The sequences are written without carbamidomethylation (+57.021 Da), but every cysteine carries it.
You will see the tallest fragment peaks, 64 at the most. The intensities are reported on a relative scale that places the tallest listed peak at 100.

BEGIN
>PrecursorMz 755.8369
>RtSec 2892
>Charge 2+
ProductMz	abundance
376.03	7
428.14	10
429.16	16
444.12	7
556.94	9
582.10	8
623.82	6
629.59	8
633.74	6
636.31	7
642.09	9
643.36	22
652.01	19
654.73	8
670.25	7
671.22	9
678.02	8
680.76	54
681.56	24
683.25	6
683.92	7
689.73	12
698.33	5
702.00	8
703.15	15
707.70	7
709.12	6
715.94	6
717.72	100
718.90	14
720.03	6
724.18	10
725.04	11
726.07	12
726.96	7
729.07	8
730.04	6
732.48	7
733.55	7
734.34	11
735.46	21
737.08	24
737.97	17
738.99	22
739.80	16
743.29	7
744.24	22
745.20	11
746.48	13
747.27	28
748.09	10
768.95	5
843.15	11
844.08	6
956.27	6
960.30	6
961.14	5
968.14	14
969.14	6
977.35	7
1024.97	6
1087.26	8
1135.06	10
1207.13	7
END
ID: unknown
Neutral mass: 1509.659 Da

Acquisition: Digestion of the proteins employed trypsin. The data were collected using CID fragmentation. MS2 resolution: low (0.5 m/z tolerance).